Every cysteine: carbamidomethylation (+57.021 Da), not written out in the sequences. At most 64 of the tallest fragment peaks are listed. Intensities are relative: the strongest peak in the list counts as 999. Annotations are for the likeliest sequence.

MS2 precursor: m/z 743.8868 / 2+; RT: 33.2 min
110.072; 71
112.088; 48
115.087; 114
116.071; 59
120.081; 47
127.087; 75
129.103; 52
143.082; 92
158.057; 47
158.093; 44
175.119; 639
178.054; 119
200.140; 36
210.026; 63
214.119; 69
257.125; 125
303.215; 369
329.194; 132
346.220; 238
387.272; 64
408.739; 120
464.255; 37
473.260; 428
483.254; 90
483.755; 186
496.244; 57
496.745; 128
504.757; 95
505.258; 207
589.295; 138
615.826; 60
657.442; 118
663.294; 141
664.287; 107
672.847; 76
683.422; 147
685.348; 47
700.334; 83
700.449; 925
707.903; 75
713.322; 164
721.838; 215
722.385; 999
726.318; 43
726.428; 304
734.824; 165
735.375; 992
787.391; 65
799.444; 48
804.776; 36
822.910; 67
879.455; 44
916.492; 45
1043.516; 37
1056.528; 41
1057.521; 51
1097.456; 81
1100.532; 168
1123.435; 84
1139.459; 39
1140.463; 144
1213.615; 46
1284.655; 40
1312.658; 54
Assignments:
y1 175.119
y3 387.272
y7^2+ 408.739
y8^2+ 473.260
y11^2+ 615.826
y12^2+ 672.847
b1 143.082
b2 257.125
b12 1312.658
y1-NH3 158.093
y7-NH3 799.444
y8-H2O^2+ 464.255
y9-NH3 1043.516
y10-NH3 1100.532
y11-NH3 1213.615
a1 115.087
a12 1284.655
parent-NH3^2+ 735.375
Imm-R-NH3 112.088
Proposed sequence: [Carbamyl]-VNLGDESGRELVR (confidence 85%)
PTMs: carbamylation on the N-terminus
Molecular formula: C60H103N21O23
Matched intensity: 33%
Cleavages seen: 6 of 12
Protein match: Putative Fe(2+)-trafficking protein YggX (NITINOP_2472, A0A0S4KYH6)
Location: 54-66
Precursor neutral mass: 1485.759 Da
Order not shown by the fragments: L3-D5, S7-E10, L11-V12

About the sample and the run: Origin (species): Candidatus Nitrospira inopinata. Proteolytic enzyme: trypsin. Peptides were fragmented with HCD and the spectra were recorded on Q Exactive HF.